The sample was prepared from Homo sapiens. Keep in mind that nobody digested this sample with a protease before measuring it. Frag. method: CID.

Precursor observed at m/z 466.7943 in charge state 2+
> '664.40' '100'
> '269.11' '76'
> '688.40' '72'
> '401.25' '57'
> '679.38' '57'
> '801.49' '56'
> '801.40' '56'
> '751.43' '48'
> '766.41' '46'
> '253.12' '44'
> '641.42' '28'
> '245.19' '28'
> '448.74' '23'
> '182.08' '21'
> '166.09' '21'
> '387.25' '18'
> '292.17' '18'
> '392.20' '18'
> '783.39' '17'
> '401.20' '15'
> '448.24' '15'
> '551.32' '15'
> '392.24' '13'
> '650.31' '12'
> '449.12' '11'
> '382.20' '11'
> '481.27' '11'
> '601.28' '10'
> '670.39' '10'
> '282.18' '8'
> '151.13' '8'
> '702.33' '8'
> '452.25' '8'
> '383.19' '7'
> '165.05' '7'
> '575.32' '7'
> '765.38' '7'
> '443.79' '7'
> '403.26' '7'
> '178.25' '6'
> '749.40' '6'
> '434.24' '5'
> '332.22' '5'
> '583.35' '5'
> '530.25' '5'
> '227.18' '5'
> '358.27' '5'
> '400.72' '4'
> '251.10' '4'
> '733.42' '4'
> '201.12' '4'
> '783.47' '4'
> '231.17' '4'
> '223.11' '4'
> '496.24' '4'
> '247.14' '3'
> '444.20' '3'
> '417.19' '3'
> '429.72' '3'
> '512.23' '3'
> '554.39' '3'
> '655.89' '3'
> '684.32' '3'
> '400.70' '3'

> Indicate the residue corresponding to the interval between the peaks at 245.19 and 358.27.
It works out to 113.08, which fits leucine or isoleucine (L/I) (residue mass 113.08).

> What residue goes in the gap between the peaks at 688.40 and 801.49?
The interval measures 113.09 and matches leucine or isoleucine (L/I), residue mass 113.08.

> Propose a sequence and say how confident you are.
YKSPVILL
Chance of being right: 0.98

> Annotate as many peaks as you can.
227.18 y2-18
245.19 y2
292.17 b2
358.27 y3
392.24 b7-18^2
401.25 b7^2
554.39 y5
575.32 b5
641.42 y6
670.39 b6-18
688.40 b6
783.47 b7-18
801.49 b7
Probably mixed in: IPAPGSGVSF [z=2] - y1 166.09, y2 253.12, b3 282.18, y5 496.24, y7 650.31, b8 679.38, b9 766.41